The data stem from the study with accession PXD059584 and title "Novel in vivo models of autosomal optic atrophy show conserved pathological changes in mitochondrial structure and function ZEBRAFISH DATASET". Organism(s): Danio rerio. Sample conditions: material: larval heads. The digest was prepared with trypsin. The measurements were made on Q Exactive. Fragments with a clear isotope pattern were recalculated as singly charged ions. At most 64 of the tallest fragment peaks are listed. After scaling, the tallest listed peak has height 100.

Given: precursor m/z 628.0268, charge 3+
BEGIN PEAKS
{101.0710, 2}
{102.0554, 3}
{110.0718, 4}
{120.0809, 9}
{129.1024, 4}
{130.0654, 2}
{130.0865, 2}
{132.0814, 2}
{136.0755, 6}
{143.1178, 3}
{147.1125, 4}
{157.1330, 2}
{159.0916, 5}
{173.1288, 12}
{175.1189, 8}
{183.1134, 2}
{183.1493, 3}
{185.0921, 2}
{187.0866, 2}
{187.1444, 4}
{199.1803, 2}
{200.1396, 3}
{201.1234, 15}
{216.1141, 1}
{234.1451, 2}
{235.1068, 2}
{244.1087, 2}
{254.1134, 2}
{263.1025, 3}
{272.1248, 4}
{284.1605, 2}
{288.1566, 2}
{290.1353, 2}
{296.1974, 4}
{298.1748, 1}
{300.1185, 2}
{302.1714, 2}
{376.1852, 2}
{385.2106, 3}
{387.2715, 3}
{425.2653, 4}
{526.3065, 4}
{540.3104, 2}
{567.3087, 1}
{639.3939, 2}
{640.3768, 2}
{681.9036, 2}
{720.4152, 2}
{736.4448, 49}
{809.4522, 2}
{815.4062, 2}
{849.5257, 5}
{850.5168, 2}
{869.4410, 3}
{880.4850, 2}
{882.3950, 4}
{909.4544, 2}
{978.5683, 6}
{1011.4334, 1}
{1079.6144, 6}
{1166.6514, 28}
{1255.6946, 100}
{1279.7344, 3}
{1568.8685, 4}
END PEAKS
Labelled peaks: 175.1189 -> y1+ | 425.2653 -> y3+ | 526.3065 -> y4+ | 639.3939 -> y5+ | 736.4448 -> y6+ | 849.5257 -> y7+ | 978.5683 -> y8+ | 1079.6144 -> y9+ | 540.3104 -> y9++ | 1166.6514 -> y10+ | 1279.7344 -> y11+ | 640.3768 -> y11++ | 1568.8685 -> y14+ | 201.1234 -> b2+ | 681.9036 -> y12-H2O++ | 183.1134 -> b2-H2O+ | 296.1974 -> b3-H2O+ | 173.1288 -> a2+ | 272.1248 -> int STT-H2O | 284.1605 -> int LST-H2O | 288.1566 -> int SLS | 290.1353 -> int STT | 302.1714 -> int LST | 102.0554 -> imm E | 110.0718 -> imm H
Candidate: LSLSTTISTELPLTHLR (99%)
Calculated monoisotopic mass: 1881.0571 Da; Explained intensity: 46%; From protein: Cytoplasmic dynein 1 heavy chain 1 (dync1h1, Q2LEK1); Measured neutral mass: 1881.059 Da